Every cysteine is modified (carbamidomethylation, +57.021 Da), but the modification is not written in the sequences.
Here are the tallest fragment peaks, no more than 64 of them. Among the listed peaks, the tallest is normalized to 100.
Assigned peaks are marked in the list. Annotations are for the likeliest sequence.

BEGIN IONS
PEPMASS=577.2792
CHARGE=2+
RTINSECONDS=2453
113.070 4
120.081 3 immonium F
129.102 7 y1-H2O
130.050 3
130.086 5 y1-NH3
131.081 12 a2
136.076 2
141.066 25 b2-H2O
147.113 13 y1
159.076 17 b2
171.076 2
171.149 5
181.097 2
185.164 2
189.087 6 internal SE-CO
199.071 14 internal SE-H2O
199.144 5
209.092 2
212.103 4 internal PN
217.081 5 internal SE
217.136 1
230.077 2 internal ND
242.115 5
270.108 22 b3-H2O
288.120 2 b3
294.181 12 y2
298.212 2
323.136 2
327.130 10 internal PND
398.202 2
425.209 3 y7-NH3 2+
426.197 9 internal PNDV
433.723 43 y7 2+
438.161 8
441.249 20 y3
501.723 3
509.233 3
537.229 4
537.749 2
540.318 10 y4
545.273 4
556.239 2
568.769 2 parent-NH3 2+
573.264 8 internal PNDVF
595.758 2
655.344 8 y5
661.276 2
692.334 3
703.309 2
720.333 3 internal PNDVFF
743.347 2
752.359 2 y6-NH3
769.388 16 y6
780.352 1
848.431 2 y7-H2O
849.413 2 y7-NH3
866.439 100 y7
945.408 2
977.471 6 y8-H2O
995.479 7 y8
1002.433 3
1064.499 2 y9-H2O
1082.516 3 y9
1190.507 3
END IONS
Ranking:
1. ASEPNDVFFK, near certain
Error: -1.1 ppm
Bonds covered: 9 of 9
Neutral mass: 1152.544 Da
Cleavage: one end was not made by the enzyme

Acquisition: Sampled organism(s): Rattus norvegicus. Sample details: material: decellularized polycaprolactone fiber reinforced biotube. For digestion, trypsin was used. The fragmentation method was HCD, and the measurements were made on Orbitrap Fusion.